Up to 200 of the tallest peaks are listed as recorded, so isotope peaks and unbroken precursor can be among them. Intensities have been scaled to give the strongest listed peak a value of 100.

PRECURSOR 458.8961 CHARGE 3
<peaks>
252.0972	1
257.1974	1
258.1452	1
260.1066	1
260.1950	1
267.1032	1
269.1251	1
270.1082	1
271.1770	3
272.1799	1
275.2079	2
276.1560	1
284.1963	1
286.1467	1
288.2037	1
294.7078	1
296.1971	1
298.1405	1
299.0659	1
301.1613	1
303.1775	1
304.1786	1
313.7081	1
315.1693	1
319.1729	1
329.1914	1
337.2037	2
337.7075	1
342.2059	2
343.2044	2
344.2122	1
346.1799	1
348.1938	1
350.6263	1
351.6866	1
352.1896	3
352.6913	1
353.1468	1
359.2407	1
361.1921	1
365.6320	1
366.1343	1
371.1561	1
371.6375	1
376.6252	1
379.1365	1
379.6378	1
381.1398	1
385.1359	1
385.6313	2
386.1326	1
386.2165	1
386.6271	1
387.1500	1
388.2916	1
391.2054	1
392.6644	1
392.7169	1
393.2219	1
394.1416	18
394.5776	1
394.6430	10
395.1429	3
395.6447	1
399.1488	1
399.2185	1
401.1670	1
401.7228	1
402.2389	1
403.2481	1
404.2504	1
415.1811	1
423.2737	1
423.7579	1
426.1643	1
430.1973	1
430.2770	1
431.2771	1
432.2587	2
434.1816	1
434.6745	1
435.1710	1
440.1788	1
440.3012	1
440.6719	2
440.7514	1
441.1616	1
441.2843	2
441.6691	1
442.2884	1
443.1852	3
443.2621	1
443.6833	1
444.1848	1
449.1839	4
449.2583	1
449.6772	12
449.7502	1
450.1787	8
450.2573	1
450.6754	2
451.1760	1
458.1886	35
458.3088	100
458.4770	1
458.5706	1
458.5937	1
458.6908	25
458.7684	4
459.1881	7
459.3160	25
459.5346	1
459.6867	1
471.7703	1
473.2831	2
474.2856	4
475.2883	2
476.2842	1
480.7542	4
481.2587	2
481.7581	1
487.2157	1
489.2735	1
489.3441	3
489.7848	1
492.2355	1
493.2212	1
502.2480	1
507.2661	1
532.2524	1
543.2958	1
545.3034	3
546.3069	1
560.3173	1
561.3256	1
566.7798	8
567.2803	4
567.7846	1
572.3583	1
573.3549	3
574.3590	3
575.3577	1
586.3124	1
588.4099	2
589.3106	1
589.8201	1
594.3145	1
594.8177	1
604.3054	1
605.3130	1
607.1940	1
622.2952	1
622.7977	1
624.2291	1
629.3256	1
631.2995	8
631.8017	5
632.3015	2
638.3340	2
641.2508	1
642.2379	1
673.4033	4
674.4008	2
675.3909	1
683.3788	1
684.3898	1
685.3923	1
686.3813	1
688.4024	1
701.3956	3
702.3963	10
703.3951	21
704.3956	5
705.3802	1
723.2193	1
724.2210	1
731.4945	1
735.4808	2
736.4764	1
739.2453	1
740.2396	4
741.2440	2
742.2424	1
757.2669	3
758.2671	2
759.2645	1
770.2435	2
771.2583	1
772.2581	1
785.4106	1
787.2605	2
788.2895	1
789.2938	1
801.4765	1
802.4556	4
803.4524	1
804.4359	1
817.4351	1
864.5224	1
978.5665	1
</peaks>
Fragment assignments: 474.2856 (y3+ +IWR) | 589.3106 (y4+ +D) | 401.7228 (y6++ +GR) | 480.7542 (y8++ +GT) | 566.7798 (y10++ +GD) | 631.2995 (y11++ +E) | 415.1811 (b4+) | 785.4106 (y6-NH3+) | 392.7169 (y6-H2O++) | 622.2952 (y11-H2O++) | 393.2219 (y6-H2O++ iso1) | 481.2587 (y8++ iso1) | 481.7581 (y8++ iso2) | 567.2803 (y10++ iso1) | 567.7846 (y10++ iso2) | 622.7977 (y11-H2O++ iso1) | 631.8017 (y11++ iso1) | 632.3015 (y11++ iso2)
Proposed peptides:
  IEGDGTGRDIWR, leaning
Neutral mass: 1373.666 Da

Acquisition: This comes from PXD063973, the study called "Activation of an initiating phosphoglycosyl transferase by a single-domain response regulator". The sample was sourced from Myxococcus xanthus DK 1622. Sample conditions: strain: DK1622 background; material: cells. Peptides were produced with trypsin as the protease. Fragmentation was carried out by HCD, with Orbitrap Exploris 480 as the instrument.